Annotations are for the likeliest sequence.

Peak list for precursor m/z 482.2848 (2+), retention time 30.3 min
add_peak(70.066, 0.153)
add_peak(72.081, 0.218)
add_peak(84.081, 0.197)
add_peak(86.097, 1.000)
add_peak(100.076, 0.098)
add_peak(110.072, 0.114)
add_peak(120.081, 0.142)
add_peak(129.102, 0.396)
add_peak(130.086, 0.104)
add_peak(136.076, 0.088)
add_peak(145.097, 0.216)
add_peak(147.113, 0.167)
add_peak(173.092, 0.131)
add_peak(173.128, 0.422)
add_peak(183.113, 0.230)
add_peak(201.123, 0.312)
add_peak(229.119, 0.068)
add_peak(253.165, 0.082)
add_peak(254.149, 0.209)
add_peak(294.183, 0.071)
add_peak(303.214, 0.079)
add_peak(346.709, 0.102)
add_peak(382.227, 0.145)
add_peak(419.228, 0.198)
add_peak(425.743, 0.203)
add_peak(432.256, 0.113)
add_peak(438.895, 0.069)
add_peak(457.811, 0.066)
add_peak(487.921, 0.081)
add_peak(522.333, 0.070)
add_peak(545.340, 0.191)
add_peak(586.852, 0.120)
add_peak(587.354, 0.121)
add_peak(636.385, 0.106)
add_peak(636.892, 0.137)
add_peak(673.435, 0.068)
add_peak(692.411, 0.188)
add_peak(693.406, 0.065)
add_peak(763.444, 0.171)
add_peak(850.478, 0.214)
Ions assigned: 147.113 = y1; 303.214 = y2; 432.256 = y3; 545.340 = y4; 692.411 = y5; 346.709 = y5²⁺; 763.444 = y6; 382.227 = y6²⁺; 850.478 = y7; 425.743 = y7²⁺; 201.123 = b2; 419.228 = b4; 129.102 = y1-H2O; 130.086 = y1-NH3; 183.113 = b2-H2O; 254.149 = b3-H2O; 173.128 = a2; 84.081 = imm(K-NH3); 86.097 = imm(L/I); 120.081 = imm(F)
Sequence: ISAFIERK - confident
Chemical formula: C44H74N12O12; Precursor error: +0.1 ppm; Bonds covered: 7 of 7; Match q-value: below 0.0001; Protein: MAP3K12-binding inhibitory protein 1 (Mbip, Q99LQ1); Position in protein: 161-168; Organism: Mus musculus; Neutral mass: 962.555 Da; Order not fixed by the main ion series: none

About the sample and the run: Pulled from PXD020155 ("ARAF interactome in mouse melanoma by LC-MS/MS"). The sample originates from Mus musculus. Recorded for this sample: strain: NRAS-mutated mouse melanoma cells; material: cultured melanoma cells; medium: HAM F-12 with 10% fetal bovine serum; extract: anti-ARAF immunoprecipitation, on-bead tryptic digest. Protease: trypsin. Setup: Q Exactive HF-X, HCD.